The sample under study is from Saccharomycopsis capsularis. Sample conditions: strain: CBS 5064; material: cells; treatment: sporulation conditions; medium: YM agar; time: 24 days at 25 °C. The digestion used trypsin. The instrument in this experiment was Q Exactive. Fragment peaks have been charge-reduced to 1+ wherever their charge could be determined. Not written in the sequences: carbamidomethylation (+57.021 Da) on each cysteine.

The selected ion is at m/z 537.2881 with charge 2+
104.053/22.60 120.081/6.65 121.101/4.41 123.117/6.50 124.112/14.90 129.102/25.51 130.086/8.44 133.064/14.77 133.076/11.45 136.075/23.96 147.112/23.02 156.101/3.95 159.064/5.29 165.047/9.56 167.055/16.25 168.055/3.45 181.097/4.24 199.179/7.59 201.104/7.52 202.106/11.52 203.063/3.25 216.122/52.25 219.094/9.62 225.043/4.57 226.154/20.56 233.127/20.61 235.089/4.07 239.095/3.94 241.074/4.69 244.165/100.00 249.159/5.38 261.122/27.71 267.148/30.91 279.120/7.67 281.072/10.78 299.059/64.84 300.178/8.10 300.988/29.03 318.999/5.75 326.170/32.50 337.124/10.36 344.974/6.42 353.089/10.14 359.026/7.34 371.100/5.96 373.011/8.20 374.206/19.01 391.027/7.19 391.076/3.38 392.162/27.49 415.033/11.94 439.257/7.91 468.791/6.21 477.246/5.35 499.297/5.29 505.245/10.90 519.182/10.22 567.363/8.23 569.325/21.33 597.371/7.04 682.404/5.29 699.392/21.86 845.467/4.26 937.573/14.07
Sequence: MPYLPLDPK
Probability correct: 99%
PTMs: none; Elemental formula: C51H80N10O13S; Calculated mass: 1072.5627 Da; Matched intensity: 38%; Cleavages seen: 5 of 8; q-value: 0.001; From protein: 2-isopropylmalate synthase (DASC09_004410, A0AAV5QEN4); Residues the ladder does not order: M1-P2, P5-D7
Matched peaks: immonium M at 104.05, y(1)-H2O at 129.10, y(1)-NH3 at 130.09, immonium Y at 136.08, y(1) at 147.11, a(2) at 201.10, y(2)-H2O at 226.15, y(2) at 244.17, int(PLD) at 326.17, int(PYL) at 374.21, b(3) at 392.16, b(4) at 505.25, y(5) at 569.33, y(6) at 682.40, y(7) at 845.47